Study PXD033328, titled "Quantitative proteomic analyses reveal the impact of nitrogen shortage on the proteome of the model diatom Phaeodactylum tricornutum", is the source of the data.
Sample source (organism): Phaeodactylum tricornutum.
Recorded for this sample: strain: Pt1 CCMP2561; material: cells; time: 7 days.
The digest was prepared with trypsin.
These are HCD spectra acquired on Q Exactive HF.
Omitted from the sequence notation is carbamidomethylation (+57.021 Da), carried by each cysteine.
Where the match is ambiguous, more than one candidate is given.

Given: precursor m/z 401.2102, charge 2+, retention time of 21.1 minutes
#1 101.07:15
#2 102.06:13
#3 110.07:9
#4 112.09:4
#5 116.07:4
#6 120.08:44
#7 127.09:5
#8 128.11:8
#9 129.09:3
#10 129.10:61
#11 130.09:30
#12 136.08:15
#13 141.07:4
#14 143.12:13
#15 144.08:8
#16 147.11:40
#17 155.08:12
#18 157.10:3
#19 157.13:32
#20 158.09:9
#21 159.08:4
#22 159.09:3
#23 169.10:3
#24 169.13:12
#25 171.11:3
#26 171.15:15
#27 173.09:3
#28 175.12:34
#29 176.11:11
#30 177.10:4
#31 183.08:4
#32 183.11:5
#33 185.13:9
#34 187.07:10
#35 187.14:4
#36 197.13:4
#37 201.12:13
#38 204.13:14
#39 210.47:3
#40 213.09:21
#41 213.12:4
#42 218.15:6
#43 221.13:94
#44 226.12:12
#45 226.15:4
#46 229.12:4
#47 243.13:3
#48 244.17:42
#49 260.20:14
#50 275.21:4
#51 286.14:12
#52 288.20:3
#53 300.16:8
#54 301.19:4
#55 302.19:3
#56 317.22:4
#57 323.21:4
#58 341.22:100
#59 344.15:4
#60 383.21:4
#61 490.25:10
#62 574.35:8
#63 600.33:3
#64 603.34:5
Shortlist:
1. TFPDPPK | 0.75
Observed mass: 800.406 Da
Annotated peaks: 147.11: y1 | 244.17: y2 | 341.22: y3 | 129.10: y1-H2O | 130.09: y1-NH3 | 226.15: y2-H2O | 323.21: y3-H2O | 221.13: a2 | 213.09: internal PD | 120.08: imm(F)